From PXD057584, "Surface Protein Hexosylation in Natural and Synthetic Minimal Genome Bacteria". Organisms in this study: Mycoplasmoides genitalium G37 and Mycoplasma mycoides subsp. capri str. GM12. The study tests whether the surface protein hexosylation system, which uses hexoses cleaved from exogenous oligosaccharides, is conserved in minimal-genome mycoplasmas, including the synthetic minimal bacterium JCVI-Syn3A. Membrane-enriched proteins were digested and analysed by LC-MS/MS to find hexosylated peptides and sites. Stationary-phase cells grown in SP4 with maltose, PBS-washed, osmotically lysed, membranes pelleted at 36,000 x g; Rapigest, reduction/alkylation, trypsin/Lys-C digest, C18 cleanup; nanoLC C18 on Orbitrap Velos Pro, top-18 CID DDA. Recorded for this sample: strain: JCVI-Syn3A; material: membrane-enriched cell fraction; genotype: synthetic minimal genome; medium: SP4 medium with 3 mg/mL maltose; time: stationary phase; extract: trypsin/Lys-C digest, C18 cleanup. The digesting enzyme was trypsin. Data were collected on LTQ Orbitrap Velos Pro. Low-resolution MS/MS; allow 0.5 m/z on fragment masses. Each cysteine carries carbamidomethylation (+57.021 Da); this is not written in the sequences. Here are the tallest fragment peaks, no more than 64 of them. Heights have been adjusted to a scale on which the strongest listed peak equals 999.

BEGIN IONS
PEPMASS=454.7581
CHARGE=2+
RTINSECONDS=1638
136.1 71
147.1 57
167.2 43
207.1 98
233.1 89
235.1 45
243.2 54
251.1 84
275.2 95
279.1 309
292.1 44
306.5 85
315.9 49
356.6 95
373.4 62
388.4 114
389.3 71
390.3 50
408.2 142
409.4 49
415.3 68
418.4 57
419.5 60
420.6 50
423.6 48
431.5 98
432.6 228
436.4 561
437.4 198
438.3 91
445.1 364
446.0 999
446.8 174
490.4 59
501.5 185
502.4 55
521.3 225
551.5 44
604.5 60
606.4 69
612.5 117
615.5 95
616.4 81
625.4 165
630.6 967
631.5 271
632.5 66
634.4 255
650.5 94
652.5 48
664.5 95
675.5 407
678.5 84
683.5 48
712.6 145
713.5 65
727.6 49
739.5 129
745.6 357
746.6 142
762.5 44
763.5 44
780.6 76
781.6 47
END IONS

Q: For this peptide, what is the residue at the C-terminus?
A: It is lysine (K).

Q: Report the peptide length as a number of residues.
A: Residues: 7.

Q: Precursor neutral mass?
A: Result 907.502 Da; calc: (m/z − 1.00728) × 2.

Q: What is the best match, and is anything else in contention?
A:
- YDELIKK | high

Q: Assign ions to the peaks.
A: {"parent-18(2+)": 446.0, "y5": 630.6, "y6": 745.6, "b2": 279.1, "y5 13C": 631.5, "b5": 634.4, "b4": 521.3, "y4": 501.5, "b3": 408.2, "y6 13C": 746.6, "y5-18": 612.5, "y3": 388.4, "y2": 275.2, "a2": 251.1, "y1": 147.1, "y4 13C": 502.4, "y6-18": 727.6, "y5(2+)": 315.9, "b6": 762.5}

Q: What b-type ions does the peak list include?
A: b2, b3, b4, b5 and b6.

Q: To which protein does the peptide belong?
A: Glucosamine-6-phosphate deaminase (nagB, Q6MSF4, Mycoplasma mycoides), residues 113 to 119 (not unique: other genes encoding it, 1).